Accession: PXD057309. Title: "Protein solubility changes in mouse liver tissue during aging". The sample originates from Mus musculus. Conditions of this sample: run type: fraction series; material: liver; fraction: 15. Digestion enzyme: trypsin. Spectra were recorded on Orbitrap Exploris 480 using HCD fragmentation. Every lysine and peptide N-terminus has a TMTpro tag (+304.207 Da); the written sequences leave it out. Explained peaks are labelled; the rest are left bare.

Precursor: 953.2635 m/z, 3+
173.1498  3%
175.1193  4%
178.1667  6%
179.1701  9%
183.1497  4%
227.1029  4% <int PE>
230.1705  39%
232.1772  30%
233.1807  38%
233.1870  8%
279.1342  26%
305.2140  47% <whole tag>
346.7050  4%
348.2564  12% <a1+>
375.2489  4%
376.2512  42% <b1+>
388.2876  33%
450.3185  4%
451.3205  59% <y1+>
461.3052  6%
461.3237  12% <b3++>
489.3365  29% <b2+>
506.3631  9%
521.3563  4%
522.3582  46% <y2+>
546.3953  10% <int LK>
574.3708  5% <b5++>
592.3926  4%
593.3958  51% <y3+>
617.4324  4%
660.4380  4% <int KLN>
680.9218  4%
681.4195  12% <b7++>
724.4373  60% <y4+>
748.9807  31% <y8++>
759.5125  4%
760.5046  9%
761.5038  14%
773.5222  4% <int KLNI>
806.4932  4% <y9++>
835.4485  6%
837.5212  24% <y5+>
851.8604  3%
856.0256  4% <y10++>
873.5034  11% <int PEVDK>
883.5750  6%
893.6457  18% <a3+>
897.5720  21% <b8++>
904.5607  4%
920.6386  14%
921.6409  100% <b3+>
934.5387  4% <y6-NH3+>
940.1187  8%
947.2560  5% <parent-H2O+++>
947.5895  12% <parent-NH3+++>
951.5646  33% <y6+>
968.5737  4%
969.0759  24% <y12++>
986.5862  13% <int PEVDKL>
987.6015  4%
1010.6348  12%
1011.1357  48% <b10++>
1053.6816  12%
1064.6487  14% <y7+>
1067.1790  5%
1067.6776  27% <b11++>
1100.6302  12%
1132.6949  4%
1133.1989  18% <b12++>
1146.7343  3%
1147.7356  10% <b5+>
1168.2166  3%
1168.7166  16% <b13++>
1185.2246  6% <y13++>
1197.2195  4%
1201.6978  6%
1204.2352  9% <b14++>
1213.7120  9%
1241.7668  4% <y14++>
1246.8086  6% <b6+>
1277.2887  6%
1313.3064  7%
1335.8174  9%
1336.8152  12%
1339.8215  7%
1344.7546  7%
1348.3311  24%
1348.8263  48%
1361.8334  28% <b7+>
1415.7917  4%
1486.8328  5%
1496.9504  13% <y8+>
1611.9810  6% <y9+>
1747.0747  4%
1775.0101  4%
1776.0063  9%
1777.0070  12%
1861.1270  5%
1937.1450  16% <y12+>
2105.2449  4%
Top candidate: ALKPEVDKLNIMAAK
Assignment confidence: secure
Formula: C105[13C]28H229N23[15N]8O33S; Monoisotopic mass: 2856.7617 Da; Error: +2.4 ppm; Share of listed intensity explained: 62%; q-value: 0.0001; Residues the ladder does not order: P4-E5